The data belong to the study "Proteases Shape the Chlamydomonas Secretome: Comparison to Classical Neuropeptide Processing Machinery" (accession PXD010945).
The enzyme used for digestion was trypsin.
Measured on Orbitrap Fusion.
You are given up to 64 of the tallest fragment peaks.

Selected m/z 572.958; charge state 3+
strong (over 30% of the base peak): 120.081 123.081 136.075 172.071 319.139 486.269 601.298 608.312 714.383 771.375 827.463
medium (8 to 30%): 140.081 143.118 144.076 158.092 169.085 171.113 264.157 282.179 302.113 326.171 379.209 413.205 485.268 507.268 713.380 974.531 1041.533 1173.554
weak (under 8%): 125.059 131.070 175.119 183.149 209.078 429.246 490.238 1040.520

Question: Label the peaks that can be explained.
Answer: 175.119 y1+ +R | 379.209 y3+ +FG | 507.268 y4+ +Q | 608.312 y5+ +T | 771.375 y6+ +Y | 1173.554 y10+ | 171.113 b2+ +AV | 158.092 y1-NH3+ | 490.238 y4-NH3+ | 1040.520 y9-H2O+ | 143.118 a2+ | 326.171 internal PLD | 413.205 internal PLDS | 120.081 imm. F | 136.075 imm. Y

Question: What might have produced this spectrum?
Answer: AVYPLDSSIYTQFGR
Est. probability: 99%
Alternatives: none

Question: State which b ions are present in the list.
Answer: b2.

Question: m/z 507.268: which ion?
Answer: mz=507.268; ion=y4+; description=the last 4 residues (QFGR), charge 1+

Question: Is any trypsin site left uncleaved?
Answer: Missed sites: 0.